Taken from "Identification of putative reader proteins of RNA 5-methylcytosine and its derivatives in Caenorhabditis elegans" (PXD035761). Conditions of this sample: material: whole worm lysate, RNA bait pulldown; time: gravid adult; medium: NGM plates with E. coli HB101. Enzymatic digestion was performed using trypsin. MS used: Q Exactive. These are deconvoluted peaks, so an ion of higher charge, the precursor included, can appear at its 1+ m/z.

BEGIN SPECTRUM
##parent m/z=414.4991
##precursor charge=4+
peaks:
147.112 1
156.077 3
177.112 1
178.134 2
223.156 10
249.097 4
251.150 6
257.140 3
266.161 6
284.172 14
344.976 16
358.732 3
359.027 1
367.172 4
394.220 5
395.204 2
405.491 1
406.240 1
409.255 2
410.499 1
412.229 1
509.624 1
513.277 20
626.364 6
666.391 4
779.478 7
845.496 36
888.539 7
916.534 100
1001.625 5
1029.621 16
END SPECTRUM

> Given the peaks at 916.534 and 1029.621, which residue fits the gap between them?
The gap amounts to 113.087; the matching residue is leucine or isoleucine (L/I) at residue mass 113.084.

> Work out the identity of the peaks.
147.112	y1
284.172	y2
412.229	y3
513.277	y4
257.140	y4++
626.364	y5
251.150	b2
358.732	b6++
845.496	b7
916.534	b8
1029.621	b9
266.161	y2-H2O
394.220	y3-H2O
395.204	y3-NH3
223.156	a2
888.539	a8
1001.625	a9
367.172	int. TQH

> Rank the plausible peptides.
HIVRPLEALLTQHK
Probability: 99%

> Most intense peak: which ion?
What appears at m/z 916.534 is b8, namely the first 8 residues (HIVRPLEA), charge 1+.

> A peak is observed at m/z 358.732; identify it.
m/z 358.732 is labelled b6++, which refers to the first 6 residues (HIVRPL), charge 2+.

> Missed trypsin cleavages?
Zero.

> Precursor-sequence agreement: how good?
The expected m/z is 414.4992, making the error -0.3 ppm.